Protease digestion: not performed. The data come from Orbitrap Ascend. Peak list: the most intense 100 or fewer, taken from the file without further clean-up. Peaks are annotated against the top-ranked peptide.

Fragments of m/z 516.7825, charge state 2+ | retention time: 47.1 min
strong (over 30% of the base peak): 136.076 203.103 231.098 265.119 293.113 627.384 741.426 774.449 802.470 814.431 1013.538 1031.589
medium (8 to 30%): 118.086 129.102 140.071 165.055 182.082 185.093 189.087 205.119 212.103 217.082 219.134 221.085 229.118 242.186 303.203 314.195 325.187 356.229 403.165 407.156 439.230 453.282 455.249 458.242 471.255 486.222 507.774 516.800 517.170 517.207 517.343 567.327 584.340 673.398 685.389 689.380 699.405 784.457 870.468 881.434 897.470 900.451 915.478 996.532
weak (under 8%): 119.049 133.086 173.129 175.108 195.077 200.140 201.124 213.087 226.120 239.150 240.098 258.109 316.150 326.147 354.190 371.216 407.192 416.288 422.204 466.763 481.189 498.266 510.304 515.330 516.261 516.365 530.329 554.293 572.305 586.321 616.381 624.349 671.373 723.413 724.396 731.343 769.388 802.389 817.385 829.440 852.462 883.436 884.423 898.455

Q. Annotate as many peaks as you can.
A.
  118.086 y1
  219.134 y2
  689.380 y6
  802.470 y7
  231.098 b2
  586.321 b5
  699.405 b6
  814.431 b7
  915.478 b8
  458.242 b8 2+
  201.124 y2-H2O
  316.150 y3-H2O
  671.373 y6-H2O
  784.457 y7-H2O
  213.087 b2-H2O
  455.249 b4-NH3
  897.470 b8-H2O
  898.455 b8-NH3
  203.103 a2
  507.774 p-H2O 2+
  356.229 int IKN
  471.255 int KNID

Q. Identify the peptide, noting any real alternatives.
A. TEIKNIDTV
Reliability: near certain
Close rivals: none
Likely interfering peptide: YENPNLKGV [z=2] - y2 175.108, b2 293.113, y3 303.203, b3 407.156, y4 416.288, y5 530.329, y6 627.384, y7 741.426, y8 870.468